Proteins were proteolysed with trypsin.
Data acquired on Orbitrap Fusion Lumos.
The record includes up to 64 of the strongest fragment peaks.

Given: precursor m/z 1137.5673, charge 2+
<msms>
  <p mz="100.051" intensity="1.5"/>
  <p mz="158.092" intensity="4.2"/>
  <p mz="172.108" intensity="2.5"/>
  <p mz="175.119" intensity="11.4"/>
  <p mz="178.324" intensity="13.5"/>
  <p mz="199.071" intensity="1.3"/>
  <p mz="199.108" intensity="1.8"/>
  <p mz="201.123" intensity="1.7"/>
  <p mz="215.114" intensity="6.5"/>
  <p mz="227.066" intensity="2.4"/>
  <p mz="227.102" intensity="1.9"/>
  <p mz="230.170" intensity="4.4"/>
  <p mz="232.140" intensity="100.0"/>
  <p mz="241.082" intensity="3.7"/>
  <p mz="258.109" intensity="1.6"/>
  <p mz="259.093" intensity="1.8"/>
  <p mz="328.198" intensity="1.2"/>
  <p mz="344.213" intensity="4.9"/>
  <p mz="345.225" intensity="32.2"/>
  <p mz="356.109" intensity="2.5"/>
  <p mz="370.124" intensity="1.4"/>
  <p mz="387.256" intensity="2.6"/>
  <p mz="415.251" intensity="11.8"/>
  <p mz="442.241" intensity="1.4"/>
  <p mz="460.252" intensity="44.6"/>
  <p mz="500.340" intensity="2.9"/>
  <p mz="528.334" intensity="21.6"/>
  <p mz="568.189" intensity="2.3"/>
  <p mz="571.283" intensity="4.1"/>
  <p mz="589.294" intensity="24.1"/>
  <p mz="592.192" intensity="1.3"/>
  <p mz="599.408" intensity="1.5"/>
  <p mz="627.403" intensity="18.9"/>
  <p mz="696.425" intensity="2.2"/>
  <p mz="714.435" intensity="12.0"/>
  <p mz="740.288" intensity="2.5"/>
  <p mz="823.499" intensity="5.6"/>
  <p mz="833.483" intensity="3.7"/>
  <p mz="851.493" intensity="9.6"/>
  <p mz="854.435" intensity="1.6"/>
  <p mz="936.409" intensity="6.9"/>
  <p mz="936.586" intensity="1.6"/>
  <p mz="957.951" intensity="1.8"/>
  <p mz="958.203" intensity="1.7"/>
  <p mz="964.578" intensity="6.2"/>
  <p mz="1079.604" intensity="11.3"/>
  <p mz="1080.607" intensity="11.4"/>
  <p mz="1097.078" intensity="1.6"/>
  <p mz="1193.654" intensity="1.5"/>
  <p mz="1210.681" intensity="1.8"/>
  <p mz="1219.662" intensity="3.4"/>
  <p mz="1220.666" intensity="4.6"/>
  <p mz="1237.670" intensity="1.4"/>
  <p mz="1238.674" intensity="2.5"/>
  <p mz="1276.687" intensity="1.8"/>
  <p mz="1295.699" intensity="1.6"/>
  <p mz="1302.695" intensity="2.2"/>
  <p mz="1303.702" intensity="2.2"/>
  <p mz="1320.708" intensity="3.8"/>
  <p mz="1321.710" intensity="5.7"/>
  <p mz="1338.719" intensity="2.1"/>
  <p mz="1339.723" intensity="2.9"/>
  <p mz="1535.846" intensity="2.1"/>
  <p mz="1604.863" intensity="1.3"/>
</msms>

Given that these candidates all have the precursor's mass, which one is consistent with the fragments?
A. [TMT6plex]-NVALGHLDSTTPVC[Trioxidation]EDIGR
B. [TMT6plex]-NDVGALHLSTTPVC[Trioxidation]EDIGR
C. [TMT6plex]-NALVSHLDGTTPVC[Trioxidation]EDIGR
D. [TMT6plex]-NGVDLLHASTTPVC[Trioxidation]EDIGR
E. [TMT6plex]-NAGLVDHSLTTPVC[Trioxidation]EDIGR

C, peptide [TMT6plex]-NALVSHLDGTTPVC[Trioxidation]EDIGR.

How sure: fairly high
Fragment matches: 158.092: y1-NH3; 175.119: y1; 199.108: int TP; 215.114: y2-NH3; 230.170: cleaved tag; 232.140: y2; 328.198: y3-NH3; 344.213: b1; 345.225: y3; 387.256: a2; 415.251: b2; 442.241: y4-H2O; 460.252: y4; 500.340: a3; 528.334: b3; 571.283: y5-H2O; 589.294: y5; 592.192: int PVC[Trioxidation]ED; 599.408: a4; 627.403: b4; 696.425: b5-H2O; 714.435: b5; 740.288: y6; 823.499: a6; 833.483: b6-H2O; 851.493: b6; 936.409: y8; 936.586: a7; 964.578: b7; 1079.604: b8; 1080.607: b8 isotope; 1219.662: b10-H2O; 1220.666: b10-H2O isotope; 1237.670: b10; 1320.708: b11-H2O; 1321.710: b11-H2O isotope; 1338.719: b11; 1339.723: b11 isotope